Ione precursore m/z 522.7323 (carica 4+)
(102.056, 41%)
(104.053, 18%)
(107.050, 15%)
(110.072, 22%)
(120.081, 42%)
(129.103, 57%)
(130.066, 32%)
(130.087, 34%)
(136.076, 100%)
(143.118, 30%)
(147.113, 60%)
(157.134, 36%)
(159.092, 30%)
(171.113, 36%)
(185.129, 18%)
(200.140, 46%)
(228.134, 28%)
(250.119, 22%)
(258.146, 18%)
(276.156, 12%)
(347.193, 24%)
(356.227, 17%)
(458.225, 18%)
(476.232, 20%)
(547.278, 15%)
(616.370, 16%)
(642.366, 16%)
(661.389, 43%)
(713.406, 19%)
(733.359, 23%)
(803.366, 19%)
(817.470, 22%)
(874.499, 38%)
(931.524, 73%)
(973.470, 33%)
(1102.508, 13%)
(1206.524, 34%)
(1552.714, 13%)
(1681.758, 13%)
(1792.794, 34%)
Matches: {"NYEETYRHFDWAEAEK": "almost certain"}
Molecular formula: C94H126N24O31; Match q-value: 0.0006; Residues whose order the peaks leave open: N1-E3, T5-D10
Peak labels: 102.056: immonium E | 110.072: immonium H | 120.081: immonium F | 129.103: y1-H2O | 130.066: y2-NH3++ | 130.087: y1-NH3 | 136.076: immonium Y | 147.113: y1 | 159.092: immonium W | 250.119: a2 | 258.146: y2-H2O | 276.156: y2 | 347.193: y3 | 458.225: y4-H2O | 476.232: y4 | 547.278: y5 | 733.359: y6 | 1552.714: y12 | 1681.758: y13 | 1792.794: y14-H2O

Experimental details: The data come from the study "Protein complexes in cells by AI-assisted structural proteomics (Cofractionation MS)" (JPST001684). The analysed material came from Bacillus subtilis subsp. subtilis str. 168. Experimental condition: strain: 168. Peptides were generated by digestion with trypsin. These spectra were measured on Q Exactive.